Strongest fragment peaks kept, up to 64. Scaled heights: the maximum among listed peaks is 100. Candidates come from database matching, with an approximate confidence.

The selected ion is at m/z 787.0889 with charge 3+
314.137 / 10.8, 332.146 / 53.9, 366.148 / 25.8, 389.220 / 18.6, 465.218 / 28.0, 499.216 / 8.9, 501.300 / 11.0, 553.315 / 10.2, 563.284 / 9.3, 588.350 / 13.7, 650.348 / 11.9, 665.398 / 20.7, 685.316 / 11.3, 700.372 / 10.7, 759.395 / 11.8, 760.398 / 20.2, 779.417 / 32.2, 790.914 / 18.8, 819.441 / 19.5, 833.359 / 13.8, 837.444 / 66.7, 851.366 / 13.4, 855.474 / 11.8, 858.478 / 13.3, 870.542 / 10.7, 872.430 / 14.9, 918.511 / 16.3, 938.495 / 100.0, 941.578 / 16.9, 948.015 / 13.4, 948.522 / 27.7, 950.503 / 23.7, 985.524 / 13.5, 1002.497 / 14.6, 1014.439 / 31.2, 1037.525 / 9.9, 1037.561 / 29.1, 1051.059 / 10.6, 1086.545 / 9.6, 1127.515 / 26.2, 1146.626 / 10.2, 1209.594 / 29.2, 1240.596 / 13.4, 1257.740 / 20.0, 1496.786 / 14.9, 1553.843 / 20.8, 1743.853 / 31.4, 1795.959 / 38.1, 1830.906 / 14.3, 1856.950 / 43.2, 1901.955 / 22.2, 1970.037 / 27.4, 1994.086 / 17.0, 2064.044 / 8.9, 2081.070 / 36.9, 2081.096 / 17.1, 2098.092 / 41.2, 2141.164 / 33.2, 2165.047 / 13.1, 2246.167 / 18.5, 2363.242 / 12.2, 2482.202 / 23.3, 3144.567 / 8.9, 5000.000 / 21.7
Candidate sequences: {"SMFVVSKPEFGLVTGDILTYR": 0.99}
Monoisotopic mass: 2358.2294 Da
Cleavages seen: 10 of 20
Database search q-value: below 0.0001
Protein match: Receptor protein-tyrosine kinase (EDS130_LOCUS14805, A0A814CUA0)
Position in protein: 626-646
Observed mass: 2358.245 Da
Order taken from the database: S1-M2, S6-K7, P8-G11, G15-D16, I17-R21
Assigned peaks:
314.137 / 10.8 <n/a>, 332.146 / 53.9 <n/a>, 366.148 / 25.8 <b3>, 389.220 / 18.6 <n/a>, 465.218 / 28.0 <b4>, 499.216 / 8.9 <n/a>, 501.300 / 11.0 <n/a>, 553.315 / 10.2 <n/a>, 563.284 / 9.3 <n/a>, 588.350 / 13.7 <n/a>, 650.348 / 11.9 <n/a>, 665.398 / 20.7 <y5>, 685.316 / 11.3 <n/a>, 700.372 / 10.7 <n/a>, 759.395 / 11.8 <n/a>, 760.398 / 20.2 <n/a>, 779.417 / 32.2 <b7>, 790.914 / 18.8 <y14++>, 819.441 / 19.5 <y7-H2O>, 833.359 / 13.8 <n/a>, 837.444 / 66.7 <y7>, 851.366 / 13.4 <n/a>, 855.474 / 11.8 <n/a>, 858.478 / 13.3 <n/a>, 870.542 / 10.7 <n/a>, 872.430 / 14.9 <n/a>, 918.511 / 16.3 <n/a>, 938.495 / 100.0 <y8>, 941.578 / 16.9 <n/a>, 948.015 / 13.4 <y17++>, 948.522 / 27.7 <y17++ 13C>, 950.503 / 23.7 <n/a>, 985.524 / 13.5 <n/a>, 1002.497 / 14.6 <n/a>, 1014.439 / 31.2 <n/a>, 1037.525 / 9.9 <n/a>, 1037.561 / 29.1 <y9>, 1051.059 / 10.6 <n/a>, 1086.545 / 9.6 <n/a>, 1127.515 / 26.2 <n/a>, 1146.626 / 10.2 <n/a>, 1209.594 / 29.2 <b11>, 1240.596 / 13.4 <n/a>, 1257.740 / 20.0 <n/a>, 1496.786 / 14.9 <n/a>, 1553.843 / 20.8 <n/a>, 1743.853 / 31.4 <n/a>, 1795.959 / 38.1 <y16>, 1830.906 / 14.3 <n/a>, 1856.950 / 43.2 <n/a>, 1901.955 / 22.2 <n/a>, 1970.037 / 27.4 <n/a>, 1994.086 / 17.0 <y18>, 2064.044 / 8.9 <n/a>, 2081.070 / 36.9 <n/a>, 2081.096 / 17.1 <n/a>, 2098.092 / 41.2 <n/a>, 2141.164 / 33.2 <y19>, 2165.047 / 13.1 <n/a>, 2246.167 / 18.5 <n/a>, 2363.242 / 12.2 <n/a>, 2482.202 / 23.3 <n/a>, 3144.567 / 8.9 <n/a>, 5000.000 / 21.7 <n/a>

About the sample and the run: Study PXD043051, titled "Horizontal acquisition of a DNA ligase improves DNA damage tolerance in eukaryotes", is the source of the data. The sample is from Adineta vaga. The enzyme used for digestion was trypsin. MS/MS acquired on timsTOF Pro.